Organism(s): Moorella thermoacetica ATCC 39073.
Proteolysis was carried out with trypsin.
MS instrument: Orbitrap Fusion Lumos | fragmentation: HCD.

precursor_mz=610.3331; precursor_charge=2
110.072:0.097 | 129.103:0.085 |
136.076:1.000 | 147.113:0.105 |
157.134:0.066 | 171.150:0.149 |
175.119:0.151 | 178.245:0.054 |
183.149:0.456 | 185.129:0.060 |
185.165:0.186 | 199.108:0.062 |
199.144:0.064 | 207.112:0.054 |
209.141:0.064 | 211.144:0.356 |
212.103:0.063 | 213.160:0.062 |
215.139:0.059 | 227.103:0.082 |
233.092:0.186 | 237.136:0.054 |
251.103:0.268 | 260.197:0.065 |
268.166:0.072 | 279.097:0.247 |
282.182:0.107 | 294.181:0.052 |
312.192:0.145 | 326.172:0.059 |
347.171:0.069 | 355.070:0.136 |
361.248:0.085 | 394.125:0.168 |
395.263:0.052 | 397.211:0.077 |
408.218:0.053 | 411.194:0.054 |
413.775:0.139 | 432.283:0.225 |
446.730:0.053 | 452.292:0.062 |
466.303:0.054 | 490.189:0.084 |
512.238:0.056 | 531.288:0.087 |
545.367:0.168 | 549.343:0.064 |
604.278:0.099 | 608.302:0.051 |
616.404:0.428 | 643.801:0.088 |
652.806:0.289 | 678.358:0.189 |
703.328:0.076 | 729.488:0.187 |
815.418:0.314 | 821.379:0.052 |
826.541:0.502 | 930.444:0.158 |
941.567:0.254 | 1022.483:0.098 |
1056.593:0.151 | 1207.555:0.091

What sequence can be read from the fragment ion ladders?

Precursor m/z = 610.3331, charge = 2+, neutral mass = 1218.652 Da.

The y series is read from the C-terminus and starts from water plus a proton (19.018):
y1 147.113: +128.095 = K
y2 260.197: +113.084 = L/I
y3 361.248: +101.051 = T
y4 432.283: +71.035 = A
y5 545.367: +113.084 = L/I
y6 616.404: +71.037 = A
y7 729.488: +113.084 = L/I
y8 826.541: +97.053 = P
y9 941.567: +115.026 = D
y10 1056.593: +115.026 = D
End of the y ladder to MH+: 163.07 = Y

b series from the N-terminal end, starting value H+ (1.007):
b2 279.097: +278.090 = a gap that may be D + Y, or F + M, or M + M(+15.99) (this step gives no order)
b3 394.125: +115.028 = D

With a calculated mass of 1218.650 Da, YDDPIAIATLK is the matched peptide. Telling L from I takes more than these masses.

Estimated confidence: high
Fragment assignments: 147.113 (y1) | 260.197 (y2) | 361.248 (y3) | 432.283 (y4) | 545.367 (y5) | 616.404 (y6) | 729.488 (y7) | 826.541 (y8) | 413.775 (y8++) | 941.567 (y9) | 1056.593 (y10) | 279.097 (b2) | 394.125 (b3) | 129.103 (y1-H2O) | 251.103 (a2) | 157.134 (IA-CO internal) | 183.149 (PI-CO internal) | 185.129 (IA internal) | 211.144 (PI internal) | 215.139 (TL internal) | 282.182 (PIA internal) | 326.172 (DPI internal) | 395.263 (PIAI internal) | 397.211 (DPIA internal) | 466.303 (PIAIA internal) | 136.076 (immonium Y)